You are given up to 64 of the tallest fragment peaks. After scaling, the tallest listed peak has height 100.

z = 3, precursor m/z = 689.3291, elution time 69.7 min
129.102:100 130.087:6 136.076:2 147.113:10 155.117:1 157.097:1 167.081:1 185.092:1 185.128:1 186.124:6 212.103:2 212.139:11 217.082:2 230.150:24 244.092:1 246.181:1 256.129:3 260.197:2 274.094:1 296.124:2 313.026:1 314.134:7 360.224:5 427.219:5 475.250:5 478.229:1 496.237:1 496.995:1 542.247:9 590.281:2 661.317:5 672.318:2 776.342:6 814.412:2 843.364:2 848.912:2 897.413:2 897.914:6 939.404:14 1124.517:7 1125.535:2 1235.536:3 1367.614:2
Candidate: [+43.0058]-TKPSELDQGKYDADDNVK
P(correct): 99%
PTMs: carbamylation on the N-terminus
Mass error: +2.6 ppm
Neutral mass: 2064.965 Da
Residues whose order the peaks leave open: T1-K2, P3-L6, D7-Q8, G9-K10
What each peak is: y1-H2O (129.10), y1-NH3 (130.09), imm(Y) (136.08), y1 (147.11), y2 (246.18), b2-NH3 (256.13), PSE-H2O internal (296.12), PSE internal (314.13), y3 (360.22), PSEL internal (427.22), y4 (475.25), KYDA internal (478.23), PSELD internal (542.25), y5 (590.28), y6 (661.32), y7 (776.34), y16++ (897.41), y8 (939.40), y10 (1124.52), y12 (1367.61)

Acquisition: The material is from Homo sapiens. The sample: strain: HEK293T; material: cells; method: Q Exactive, data-dependent MS/MS. Digest: trypsin. Ion dissociation was performed by HCD.